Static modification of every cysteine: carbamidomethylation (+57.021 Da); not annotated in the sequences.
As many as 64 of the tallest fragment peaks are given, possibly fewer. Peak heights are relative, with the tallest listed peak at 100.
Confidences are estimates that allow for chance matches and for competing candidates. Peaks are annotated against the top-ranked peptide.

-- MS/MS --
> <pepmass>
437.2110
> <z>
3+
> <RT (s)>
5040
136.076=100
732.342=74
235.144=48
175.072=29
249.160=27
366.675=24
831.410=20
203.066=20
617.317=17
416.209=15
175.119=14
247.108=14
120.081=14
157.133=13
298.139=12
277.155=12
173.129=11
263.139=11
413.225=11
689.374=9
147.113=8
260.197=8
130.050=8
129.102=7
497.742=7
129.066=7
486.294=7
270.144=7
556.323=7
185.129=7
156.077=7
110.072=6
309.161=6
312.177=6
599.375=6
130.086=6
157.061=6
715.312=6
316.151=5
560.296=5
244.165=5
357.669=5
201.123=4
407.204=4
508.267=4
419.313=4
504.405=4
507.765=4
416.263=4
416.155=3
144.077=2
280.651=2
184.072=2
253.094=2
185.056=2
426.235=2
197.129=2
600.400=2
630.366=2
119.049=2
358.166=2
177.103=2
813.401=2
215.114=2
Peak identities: y1 +R 175.119; y2 +H 312.177; y3 +T 413.225; y4 +F 560.296; y4++ 280.651; y5 +G 617.317; y5++ 309.161; y6 +N[+0.9840] 732.342; y6++ 366.675; y7 +V 831.410; y7++ 416.209; y8++ +Y 497.742; b2 +DS 203.066; b3 +L 316.151; y6-NH3 715.312; y6-H2O++ 357.669; y7-H2O 813.401; y7-H2O++ 407.204; b2-H2O 185.056; b3-H2O 298.139; a2 175.072; int. SL-CO 173.129; int. SL 201.123; int. YV-CO 235.144; int. LY-CO 249.160; int. YV 263.139; int. LY 277.155; imm(H) 110.072; imm(F) 120.081; imm(Y) 136.076
Matches:
1. DSLYVN[+0.9840]GFTHR - 99%
Theoretical neutral mass: 1308.6099 Da
Error: +1.0 ppm
Backbone bonds with an ion: 9 of 10
From protein: Mucin-16 (MUC16, Q8WXI7)
Taxon: Homo sapiens
Precursor neutral mass: 1308.611 Da

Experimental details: In terms of species, the sample is from Homo sapiens. Sample details: strain: OVCAR3; material: exosomes from cell culture; health: epithelial ovarian cancer; method: Q Exactive LC-MS/MS. Digestion enzyme: trypsin. Fragmentation by HCD.